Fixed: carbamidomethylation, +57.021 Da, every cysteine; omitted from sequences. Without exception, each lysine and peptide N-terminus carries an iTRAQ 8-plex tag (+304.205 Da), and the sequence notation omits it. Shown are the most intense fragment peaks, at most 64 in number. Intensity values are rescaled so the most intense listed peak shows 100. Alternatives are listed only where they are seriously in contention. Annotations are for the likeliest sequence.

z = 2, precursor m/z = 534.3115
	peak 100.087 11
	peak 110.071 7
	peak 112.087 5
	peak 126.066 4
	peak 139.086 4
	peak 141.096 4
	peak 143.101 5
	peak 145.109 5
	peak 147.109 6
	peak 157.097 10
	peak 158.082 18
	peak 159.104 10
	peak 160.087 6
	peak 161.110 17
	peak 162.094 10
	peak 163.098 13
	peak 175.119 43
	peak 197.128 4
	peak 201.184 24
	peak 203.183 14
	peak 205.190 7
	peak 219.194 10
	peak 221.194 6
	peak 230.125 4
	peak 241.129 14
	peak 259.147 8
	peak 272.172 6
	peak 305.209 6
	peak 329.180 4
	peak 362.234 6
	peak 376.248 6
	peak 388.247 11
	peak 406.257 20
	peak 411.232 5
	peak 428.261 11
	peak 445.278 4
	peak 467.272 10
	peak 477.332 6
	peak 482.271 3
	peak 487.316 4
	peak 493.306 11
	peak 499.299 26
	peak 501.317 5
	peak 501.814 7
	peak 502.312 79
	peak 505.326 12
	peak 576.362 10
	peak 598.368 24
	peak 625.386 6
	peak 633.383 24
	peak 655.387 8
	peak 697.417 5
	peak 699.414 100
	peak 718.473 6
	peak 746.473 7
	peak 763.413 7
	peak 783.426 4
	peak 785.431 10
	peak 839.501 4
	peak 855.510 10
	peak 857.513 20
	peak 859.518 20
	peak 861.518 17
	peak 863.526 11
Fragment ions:
112.09  R-NH3 immonium
175.12  y1
305.21  whole tag
406.26  b1
428.26  y4-CH4SO
477.33  a2
487.32  b2-H2O
499.30  y5-CH4SO
502.31  precursor-CH4SO++
505.33  b2
576.36  b3
598.37  y6-CH4SO
633.38  b4
718.47  a5
746.47  b5
Peptide: TVAGLM(+15.99)R, very strong, 99%
Mods: oxidation on M6
Elemental formula: C38[13C]7H82N13[15N]O13S
Calculated monoisotopic mass: 1066.6112 Da
Intensity explained: 35%
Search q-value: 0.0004
Observed mass: 1066.608 Da

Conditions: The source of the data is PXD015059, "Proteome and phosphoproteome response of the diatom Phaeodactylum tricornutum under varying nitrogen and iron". This one is from Phaeodactylum tricornutum. Conditions of this sample: material: cells. enzyme=trypsin. Data acquired on LTQ Orbitrap Velos.